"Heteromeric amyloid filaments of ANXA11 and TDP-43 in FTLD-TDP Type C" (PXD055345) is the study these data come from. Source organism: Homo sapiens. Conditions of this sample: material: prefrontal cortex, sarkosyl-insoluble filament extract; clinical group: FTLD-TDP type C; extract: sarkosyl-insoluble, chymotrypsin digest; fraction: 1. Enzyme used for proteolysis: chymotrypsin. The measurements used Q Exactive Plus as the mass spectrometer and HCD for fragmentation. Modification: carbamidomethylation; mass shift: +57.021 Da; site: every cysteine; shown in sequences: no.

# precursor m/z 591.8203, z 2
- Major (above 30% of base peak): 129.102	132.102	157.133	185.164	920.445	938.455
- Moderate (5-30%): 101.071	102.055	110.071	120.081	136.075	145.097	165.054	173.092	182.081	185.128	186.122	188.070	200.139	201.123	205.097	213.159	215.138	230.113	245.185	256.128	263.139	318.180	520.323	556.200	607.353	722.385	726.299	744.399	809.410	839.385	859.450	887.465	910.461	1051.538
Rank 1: VLVAHSDSEIL - 99%
Modified residues: none | Precursor mass error: -2.7 ppm | Backbone bonds with an ion: 7 of 10 | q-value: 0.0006 | From protein: Junctophilin-3 (JPH3, Q8WXH2) | Position in protein: 197-207 | Residues the ladder does not order: V1-L2, V3-H5
Labelled peaks: y1 (132.102); y2 (245.185); b2 (213.159); b5 (520.323); b6 (607.353); b7 (722.385); b8 (809.410); b9 (938.455); b10 (1051.538); b9-H2O (920.445); a2 (185.164); a9 (910.461); immonium E (102.055); immonium H (110.071)